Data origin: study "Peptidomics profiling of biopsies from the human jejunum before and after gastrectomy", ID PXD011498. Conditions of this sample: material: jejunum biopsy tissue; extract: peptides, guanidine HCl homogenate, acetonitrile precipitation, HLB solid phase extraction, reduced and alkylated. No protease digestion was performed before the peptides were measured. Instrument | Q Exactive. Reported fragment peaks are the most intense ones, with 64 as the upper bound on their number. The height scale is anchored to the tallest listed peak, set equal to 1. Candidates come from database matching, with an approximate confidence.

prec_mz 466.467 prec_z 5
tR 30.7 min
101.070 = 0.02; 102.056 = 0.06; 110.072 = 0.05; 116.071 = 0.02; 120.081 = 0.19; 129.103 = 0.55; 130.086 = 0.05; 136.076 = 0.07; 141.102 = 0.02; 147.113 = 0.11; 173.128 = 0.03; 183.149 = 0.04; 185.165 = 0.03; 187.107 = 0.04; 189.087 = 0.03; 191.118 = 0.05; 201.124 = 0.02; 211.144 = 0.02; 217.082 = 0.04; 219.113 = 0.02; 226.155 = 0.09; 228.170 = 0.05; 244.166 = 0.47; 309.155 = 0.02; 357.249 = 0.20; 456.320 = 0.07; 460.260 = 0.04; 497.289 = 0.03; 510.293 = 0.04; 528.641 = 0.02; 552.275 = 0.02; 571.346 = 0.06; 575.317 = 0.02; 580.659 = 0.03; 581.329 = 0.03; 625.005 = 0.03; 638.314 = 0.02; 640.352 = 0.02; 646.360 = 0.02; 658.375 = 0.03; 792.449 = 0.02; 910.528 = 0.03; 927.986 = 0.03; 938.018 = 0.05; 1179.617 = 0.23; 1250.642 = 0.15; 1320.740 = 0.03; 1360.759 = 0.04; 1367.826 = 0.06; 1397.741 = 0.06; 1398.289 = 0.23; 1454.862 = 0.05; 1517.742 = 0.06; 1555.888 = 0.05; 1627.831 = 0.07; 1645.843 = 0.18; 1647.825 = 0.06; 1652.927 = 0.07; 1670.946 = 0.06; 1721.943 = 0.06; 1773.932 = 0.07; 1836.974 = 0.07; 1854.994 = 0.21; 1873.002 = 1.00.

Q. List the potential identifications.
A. VKKIETRDGKLVSESSDVLPK
How sure: high

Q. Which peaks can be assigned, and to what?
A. 1873.002: b17, 129.103: y1-H2O, 244.166: y2, 1854.994: b17-H2O, 357.249: y3, 147.113: y1, 226.155: y2-H2O, 1652.927: b15-H2O, 456.320: y4, 571.346: y5, 1670.946: b15, 1367.826: b12, 102.056: imm E, 228.170: b2, 1454.862: b13, 130.086: y1-NH3, 217.082: internal-SE, 187.107: internal-VS, 658.375: y6, 625.005: b17(3+), 189.087: internal-SE-CO, 927.986: b17-H2O(2+), 528.641: b14(3+), 211.144: b2-NH3, 792.449: b14(2+)